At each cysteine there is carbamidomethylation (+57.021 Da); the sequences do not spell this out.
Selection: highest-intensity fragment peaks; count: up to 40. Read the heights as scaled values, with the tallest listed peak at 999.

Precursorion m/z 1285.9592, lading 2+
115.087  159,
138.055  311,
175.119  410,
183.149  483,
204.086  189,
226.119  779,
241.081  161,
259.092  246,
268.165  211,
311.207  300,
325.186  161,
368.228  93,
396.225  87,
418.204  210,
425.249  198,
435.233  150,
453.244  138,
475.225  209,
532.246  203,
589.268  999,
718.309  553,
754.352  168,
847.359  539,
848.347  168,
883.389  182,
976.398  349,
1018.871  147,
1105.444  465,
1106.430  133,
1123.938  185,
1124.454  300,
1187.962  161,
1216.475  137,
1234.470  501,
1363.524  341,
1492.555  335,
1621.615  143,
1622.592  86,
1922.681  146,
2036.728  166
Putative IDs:
  AGPLGGS(ph)S(ph)YEEEEEEEEGGGGGER - 55%
  AGPLGGSS(ph)Y(ph)EEEEEEEEGGGGGER - 25%
  AGPLGGS(ph)SY(ph)EEEEEEEEGGGGGER - 20%
These differ only in where the modification sits.
Precursor neutral mass: 2569.904 Da
Labelled peaks, taking the likeliest candidate: 175.119 (y1); 226.119 (b3); 241.081 (int. EE-18); 259.092 (int. EE); 268.165 (int. GPL); 325.186 (int. GPLG); 368.228 (a5); 396.225 (b5); 418.204 (y4); 425.249 (a6); 435.233 (b6-18); 453.244 (b6); 475.225 (y5); 532.246 (y6); 589.268 (y7); 718.309 (y8); 847.359 (y9); 976.398 (y10); 1105.444 (y11); 1216.475 (y12-18); 1234.470 (y12); 1363.524 (y13); 1492.555 (y14); 1621.615 (y15)

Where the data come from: Organism of origin: Homo sapiens. Conditions of this sample: health: multiple myeloma; strain: AMO-1; extract: phosphopeptide enrichment (Fe3+-IMAC). The digest was prepared with trypsin. Fragmentation by HCD; spectra measured on Q Exactive Plus.